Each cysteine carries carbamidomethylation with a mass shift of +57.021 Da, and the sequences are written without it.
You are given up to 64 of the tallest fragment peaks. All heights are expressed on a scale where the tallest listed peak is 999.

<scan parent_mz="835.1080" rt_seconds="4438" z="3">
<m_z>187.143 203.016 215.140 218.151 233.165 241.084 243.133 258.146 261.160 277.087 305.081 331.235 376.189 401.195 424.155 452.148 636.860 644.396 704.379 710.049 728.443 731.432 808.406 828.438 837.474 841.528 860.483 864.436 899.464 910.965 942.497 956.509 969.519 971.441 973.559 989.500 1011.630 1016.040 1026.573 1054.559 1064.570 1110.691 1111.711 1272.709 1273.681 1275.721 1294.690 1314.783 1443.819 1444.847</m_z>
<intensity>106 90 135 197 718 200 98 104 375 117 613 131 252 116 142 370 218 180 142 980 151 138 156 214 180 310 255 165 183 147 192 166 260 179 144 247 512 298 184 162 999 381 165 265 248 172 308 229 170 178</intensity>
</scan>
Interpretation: FLDPPLHEFLPTTLEEISALAK with a sodium ion in place of a proton (+21.982 Da); the site is not settled
Est. probability: 0.90
Peaks accounted for: {"y19++": 1064.570, "y19+++": 710.049, "a2": 233.165, "b2": 261.160, "y18++": 1016.040, "y12": 1272.709, "y8": 860.483, "b3": 376.189, "y12++": 636.860, "y2": 218.151, "y16++": 910.965, "y9": 973.559, "y7": 731.432, "y3": 331.235}

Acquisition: Species in the dataset: Anaerostipes caccae and Pseudoramibacter alactolyticus. Digested with trypsin. The peptide ions were fragmented by HCD; the mass spectrometer was Q Exactive.